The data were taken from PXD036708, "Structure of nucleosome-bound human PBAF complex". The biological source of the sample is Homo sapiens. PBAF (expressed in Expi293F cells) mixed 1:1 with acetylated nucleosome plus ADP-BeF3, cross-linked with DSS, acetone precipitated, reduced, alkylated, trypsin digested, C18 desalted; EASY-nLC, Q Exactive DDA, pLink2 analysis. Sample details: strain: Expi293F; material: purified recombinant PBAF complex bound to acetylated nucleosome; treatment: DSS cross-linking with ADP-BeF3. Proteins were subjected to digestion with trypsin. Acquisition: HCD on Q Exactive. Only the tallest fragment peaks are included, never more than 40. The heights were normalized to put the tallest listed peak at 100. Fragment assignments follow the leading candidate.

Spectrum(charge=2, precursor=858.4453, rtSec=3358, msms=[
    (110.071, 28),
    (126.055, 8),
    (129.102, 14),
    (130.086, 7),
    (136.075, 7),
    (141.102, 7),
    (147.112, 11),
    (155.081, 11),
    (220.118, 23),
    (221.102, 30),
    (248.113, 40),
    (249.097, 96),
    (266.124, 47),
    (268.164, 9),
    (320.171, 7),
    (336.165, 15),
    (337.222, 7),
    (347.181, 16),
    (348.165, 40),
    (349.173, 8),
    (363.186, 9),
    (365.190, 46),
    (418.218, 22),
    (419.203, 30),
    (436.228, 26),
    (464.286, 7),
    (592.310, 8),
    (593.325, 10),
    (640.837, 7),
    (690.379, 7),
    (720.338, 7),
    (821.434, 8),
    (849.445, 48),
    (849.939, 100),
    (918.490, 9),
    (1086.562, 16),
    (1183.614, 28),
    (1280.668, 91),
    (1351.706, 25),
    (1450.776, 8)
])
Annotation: 147.112: y1 +K, 363.186: y3 +SE, 720.338: y6 +EID, 1086.562: y10, 1183.614: y11 +P, 592.310: y11^2, 1280.668: y12 +P, 640.837: y12^2, 1351.706: y13 +A, 1450.776: y14 +V, 266.124: b2 +QH, 365.190: b3 +V, 436.228: b4 +A, 129.102: y1-H2O, 130.086: y1-NH3, 248.113: b2-H2O, 249.097: b2-NH3, 347.181: b3-H2O, 348.165: b3-NH3, 418.218: b4-H2O, 419.203: b4-NH3, 849.445: precursor-H2O^2, 849.939: precursor-NH3^2, 155.081: int. PG, 268.164: int. VAP, 464.286: int. PPGIV, 593.325: int. PPGIVE, 110.071: imm(H)
Ranked matches:
- QHVAPPPGIVEIDSEK, probability 99%
Modifications: none | Monoisotopic mass: 1714.8890 Da | Precursor mass error: -7.5 ppm | Explained intensity: 86% | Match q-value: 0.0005 | Stretches of unproven order: Q1-H2, P7-V10, E11-D13, S14-E15